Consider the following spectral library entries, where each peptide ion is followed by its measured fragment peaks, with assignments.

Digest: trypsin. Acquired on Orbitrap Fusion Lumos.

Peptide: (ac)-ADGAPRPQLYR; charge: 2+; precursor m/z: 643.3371
129.102 14
136.075 3 immonium Y
141.102 2
147.113 3
169.097 2
175.119 9 y1
197.164 2
201.123 2
222.123 7
229.081 4 b2
234.144 3
237.134 2
240.134 24
286.103 12 b3
291.166 5
309.152 2
321.156 2 y2-NH3
325.224 3
327.164 3
335.207 22
353.217 19
355.160 15
357.141 1 b4
385.207 2
392.213 14
408.225 3 y6-NH3++
422.238 2
426.236 2
440.249 2
450.233 3
456.754 7 y7-NH3++
468.244 43
491.279 5
494.259 2
509.271 2
527.283 3
529.298 52 y9++
565.292 2
578.311 13
610.292 2 b6
614.348 2
633.838 2
634.329 3 prec-H2O++
636.333 5
649.351 15
676.376 8 y5
707.368 3
720.388 10
724.286 2
799.428 6
817.439 100
871.348 4
883.469 2
912.502 14 y7-NH3
914.461 2
932.465 20
948.492 3 b9
1000.399 3
1040.555 2 y9-NH3
1045.550 9
1083.551 3 a10
1111.556 4 b10
1155.581 2 y10-NH3
1283.679 17
Est. probability: 99%